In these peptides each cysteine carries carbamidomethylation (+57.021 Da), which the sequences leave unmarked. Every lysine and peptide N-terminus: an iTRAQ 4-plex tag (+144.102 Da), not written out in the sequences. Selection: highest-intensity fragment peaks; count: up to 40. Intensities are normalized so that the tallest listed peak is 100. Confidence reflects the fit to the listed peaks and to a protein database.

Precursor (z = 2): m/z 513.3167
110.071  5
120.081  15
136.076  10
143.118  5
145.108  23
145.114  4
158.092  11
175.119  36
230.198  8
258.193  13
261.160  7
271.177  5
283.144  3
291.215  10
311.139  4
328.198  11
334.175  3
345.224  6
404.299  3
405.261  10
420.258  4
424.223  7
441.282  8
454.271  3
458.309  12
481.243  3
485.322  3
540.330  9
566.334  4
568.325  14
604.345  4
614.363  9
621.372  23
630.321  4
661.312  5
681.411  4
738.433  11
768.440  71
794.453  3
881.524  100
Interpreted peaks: 120.081: imm. F, 136.076: imm. Y, 145.108: tag ion, 158.092: y1-NH3+, 175.119: y1+, 230.198: a1+, 258.193: b1+, 271.177: y2-NH3+, 283.144: internal FY-CO, 311.139: internal FY, 328.198: y3-NH3+, 334.175: internal YIG, 345.224: y3+, 405.261: b2+, 424.223: internal FYI, 441.282: y4-NH3+, 458.309: y4+, 481.243: internal FYIG, 540.330: a3+, 568.325: b3+, 604.345: y5-NH3+, 621.372: y5+, 681.411: b4+, 738.433: b5+, 768.440: y6+
Sequence: IFYIGLR
Probability correct: 0.50
Competing matches: LFYLGIR, probability 0.50
Mass alone cannot separate the I and L versions.

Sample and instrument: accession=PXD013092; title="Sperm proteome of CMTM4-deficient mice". The sample comes from Mus musculus. Recorded for this sample: material: sperm; itraq mix: Cmtm4 knockout and wild type. Proteins were subjected to digestion with trypsin. Data were collected on Q Exactive.